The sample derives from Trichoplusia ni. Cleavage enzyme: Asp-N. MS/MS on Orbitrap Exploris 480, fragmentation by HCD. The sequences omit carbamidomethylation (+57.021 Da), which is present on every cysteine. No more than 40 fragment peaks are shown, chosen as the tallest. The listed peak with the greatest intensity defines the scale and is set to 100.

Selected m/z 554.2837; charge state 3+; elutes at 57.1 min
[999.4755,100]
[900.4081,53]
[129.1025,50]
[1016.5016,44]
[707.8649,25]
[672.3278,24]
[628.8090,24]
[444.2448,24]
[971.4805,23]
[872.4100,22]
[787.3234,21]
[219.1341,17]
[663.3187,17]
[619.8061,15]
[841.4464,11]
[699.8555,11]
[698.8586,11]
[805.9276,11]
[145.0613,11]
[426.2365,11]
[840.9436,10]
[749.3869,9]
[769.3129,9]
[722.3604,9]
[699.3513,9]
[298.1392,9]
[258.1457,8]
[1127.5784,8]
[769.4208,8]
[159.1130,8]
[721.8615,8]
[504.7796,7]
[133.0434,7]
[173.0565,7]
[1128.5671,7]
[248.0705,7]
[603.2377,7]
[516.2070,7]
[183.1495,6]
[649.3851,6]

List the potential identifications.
{"DDERSPSIVKESVIS": "99%"}

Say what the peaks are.
219.1341 [y2], 516.2070 [b4], 603.2377 [b5], 787.3234 [b7], 900.4081 [b8], 999.4755 [b9], 1127.5784 [b10], 628.8090 [b11^2+], 672.3278 [b12^2+], 721.8615 [b13^2+], 769.3129 [b7-H2O], 619.8061 [b11-H2O^2+], 663.3187 [b12-H2O^2+], 872.4100 [a8], 971.4805 [a9], 258.1457 [internal KE], 444.2448 [internal VKES], 722.3604 [b13^2+ iso1]

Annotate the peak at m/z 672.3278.
What appears at m/z 672.3278 is b12^2+, namely the first 12 residues (DDERSPSIVKES), charge 2+.